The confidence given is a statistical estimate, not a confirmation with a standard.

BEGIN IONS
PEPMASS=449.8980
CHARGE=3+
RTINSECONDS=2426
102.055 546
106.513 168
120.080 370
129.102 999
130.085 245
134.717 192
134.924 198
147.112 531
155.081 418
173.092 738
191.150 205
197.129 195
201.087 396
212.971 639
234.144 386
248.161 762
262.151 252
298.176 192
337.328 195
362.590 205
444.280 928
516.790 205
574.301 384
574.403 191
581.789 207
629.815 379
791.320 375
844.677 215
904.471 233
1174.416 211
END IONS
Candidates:
- AEDKEW(diox)LPVTK: good, 90%
Modifications: dioxidation on W6 | Molecular formula: C60H94N14O21 | Explained intensity: 64% | Cleavages seen: 7 of 10 | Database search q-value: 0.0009 | Observed mass: 1346.672 Da
Peak labels:
y1: 147.11
y2: 248.16
y4: 444.28
y7: 904.47
y8++: 516.79
y9++: 574.30
b2: 201.09
b6: 791.32
y1-H2O: 129.10
y1-NH3: 130.09
y10-H2O++: 629.82
a2: 173.09
int PV: 197.13
int PVT: 298.18
imm(E): 102.06

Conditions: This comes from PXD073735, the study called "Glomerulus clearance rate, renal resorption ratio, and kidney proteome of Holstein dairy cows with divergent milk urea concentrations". The sample under study is from Bos taurus. Recorded for this sample: strain: German Holstein; material: kidney cortex and medulla; medium: total mixed ration, 15% crude protein. Digest: trypsin. Instrument for these spectra: Q Exactive HF.